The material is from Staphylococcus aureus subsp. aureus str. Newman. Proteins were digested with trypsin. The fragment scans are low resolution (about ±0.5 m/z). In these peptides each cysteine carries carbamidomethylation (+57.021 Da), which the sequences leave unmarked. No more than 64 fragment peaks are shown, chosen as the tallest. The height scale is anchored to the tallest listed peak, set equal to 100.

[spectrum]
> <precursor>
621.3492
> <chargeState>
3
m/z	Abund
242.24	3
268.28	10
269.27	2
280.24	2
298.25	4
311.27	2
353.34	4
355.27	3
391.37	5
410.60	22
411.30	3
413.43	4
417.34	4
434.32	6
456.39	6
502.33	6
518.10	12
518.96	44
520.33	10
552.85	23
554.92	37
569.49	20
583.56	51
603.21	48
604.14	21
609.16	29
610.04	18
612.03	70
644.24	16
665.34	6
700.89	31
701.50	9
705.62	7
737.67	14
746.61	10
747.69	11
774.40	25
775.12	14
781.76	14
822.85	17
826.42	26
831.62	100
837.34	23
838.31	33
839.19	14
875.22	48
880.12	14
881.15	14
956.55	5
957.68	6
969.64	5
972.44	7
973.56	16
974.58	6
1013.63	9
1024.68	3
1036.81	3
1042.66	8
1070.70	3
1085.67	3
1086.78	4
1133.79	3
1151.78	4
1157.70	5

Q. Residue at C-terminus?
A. The residue is lysine (K).

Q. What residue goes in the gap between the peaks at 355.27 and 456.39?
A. The spacing of 101.12 matches threonine (T), whose residue mass is 101.05.

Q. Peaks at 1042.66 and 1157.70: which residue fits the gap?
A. Observed 115.04, residue mass 115.03, matched to aspartate (D).

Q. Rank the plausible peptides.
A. LSNFLK(+8.01)DSEDK(+8.01)LTSIK(+8.01) (99%)

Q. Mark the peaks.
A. 831.62 = y14²⁺, 583.56 = y15³⁺, 875.22 = y15²⁺, 518.96 = y9²⁺, 554.92 = y14³⁺, 700.89 = y12²⁺, 826.42 = b7, 774.40 = y13²⁺, 569.49 = y5, 644.24 = y11²⁺, 268.28 = y2, 1042.66 = b9, 705.62 = y6, 456.39 = y4, 1157.70 = b10, 1151.78 = y10, 353.34 = y6²⁺, 355.27 = y3

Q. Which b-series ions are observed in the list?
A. b7, b9 and b10.